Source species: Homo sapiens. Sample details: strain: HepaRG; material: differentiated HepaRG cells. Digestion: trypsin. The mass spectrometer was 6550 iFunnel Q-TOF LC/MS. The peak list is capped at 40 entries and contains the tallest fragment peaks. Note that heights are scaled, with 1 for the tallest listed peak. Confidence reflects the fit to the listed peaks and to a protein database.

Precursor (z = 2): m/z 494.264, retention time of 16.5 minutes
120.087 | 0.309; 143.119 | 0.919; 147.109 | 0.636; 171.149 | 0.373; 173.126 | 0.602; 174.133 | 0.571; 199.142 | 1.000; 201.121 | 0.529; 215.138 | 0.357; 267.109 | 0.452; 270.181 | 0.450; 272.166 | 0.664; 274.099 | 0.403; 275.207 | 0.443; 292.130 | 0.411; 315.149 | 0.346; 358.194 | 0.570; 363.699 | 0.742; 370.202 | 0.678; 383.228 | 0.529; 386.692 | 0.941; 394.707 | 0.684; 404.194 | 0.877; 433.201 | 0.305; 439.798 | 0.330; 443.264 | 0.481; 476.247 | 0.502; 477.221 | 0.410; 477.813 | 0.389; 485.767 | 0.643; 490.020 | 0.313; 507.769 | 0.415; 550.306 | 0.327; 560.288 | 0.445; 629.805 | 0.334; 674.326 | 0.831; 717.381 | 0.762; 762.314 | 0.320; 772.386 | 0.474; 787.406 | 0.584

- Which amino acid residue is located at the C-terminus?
  It is lysine (K).

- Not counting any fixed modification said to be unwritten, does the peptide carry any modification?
  Yes, as follows: carbamidomethylation on C8.

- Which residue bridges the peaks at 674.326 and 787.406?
  Observed difference: 113.080. Matching residue: leucine or isoleucine (L/I). Residue mass: 113.084.

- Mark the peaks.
  y3 404.194, y5 560.288, y6 674.326, y7 787.406, b2 201.121, a2 173.126

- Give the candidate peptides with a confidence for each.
  VTLNGVPC(cam)K
Est. probability: 90%

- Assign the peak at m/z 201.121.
  m/z 201.121 corresponds to b2, i.e. the first 2 residues (VT), charge 1+.

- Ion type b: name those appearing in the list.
  b2.

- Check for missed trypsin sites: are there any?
  No, none.